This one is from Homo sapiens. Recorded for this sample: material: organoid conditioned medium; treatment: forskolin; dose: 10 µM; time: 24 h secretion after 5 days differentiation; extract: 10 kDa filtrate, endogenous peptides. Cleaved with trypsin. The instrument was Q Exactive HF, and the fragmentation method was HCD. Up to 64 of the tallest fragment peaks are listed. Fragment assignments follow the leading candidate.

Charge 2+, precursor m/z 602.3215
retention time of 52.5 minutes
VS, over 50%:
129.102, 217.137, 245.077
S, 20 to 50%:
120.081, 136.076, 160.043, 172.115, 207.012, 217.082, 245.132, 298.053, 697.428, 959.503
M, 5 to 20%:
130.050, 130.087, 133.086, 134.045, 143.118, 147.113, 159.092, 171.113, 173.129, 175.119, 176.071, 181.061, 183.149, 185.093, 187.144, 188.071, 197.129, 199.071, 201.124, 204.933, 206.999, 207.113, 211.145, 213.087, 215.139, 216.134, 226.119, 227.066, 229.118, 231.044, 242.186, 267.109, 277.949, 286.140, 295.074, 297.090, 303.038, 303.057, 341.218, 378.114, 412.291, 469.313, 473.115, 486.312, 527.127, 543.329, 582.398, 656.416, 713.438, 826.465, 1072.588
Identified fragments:
  134.045 y1 +D
  378.114 y3 +DE
  959.503 y9
  1072.588 y10 +I
  245.132 b2 +MI
  486.312 b4 +KL
  543.329 b5 +G
  656.416 b6 +L
  713.438 b7 +G
  245.077 y2-H2O
  217.137 a2
  286.140 int GID
  341.218 int LGLG
  412.291 int IKLG
Best hit: MIKLGLGIDED, 99%
PTMs: none
Theoretical neutral mass: 1202.6217 Da
Precursor mass error: +5.6 ppm
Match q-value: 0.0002